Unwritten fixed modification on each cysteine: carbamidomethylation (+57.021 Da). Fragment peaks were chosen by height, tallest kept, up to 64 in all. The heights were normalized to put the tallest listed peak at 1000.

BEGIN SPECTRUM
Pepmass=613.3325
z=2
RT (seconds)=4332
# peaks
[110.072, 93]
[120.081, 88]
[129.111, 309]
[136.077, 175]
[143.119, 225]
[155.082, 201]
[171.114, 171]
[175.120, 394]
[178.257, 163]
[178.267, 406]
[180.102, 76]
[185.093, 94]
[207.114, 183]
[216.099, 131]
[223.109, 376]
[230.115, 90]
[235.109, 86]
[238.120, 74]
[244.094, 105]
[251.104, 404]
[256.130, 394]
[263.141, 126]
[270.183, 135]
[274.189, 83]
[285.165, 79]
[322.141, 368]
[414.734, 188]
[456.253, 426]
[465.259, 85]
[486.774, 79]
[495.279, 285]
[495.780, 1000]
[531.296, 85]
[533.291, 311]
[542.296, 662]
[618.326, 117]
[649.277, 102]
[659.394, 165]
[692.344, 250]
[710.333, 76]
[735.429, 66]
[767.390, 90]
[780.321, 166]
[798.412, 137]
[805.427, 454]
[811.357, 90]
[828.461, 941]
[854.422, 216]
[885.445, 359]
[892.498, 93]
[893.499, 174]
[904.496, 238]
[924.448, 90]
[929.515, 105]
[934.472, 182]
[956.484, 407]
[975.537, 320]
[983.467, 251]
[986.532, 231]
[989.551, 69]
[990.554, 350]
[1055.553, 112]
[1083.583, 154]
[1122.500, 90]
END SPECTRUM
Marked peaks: {"y1": 175.120, "y8": 956.484, "y9": 1055.553, "b2": 171.114, "b3": 270.183, "a2": 143.119}
Interpretation: VAVGQLPEEQR, probability 90%
Mods: none
Molecular formula: C52H88N16O18
Share of listed intensity explained: 10%
Observed mass: 1224.650 Da
Order taken from the database: V1-A2, G4-Q10

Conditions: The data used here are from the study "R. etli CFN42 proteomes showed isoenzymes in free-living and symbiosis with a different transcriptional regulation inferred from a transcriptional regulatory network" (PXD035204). Sample from Rhizobium etli CFN 42. Sample conditions: strain: CFN42; material: bacteroids from root nodules; setting: symbiosis with Phaseolus vulgaris; time: 18 days post-inoculation. Proteins were cut into peptides with trypsin. Tandem mass spectra were obtained on LTQ by means of HCD fragmentation.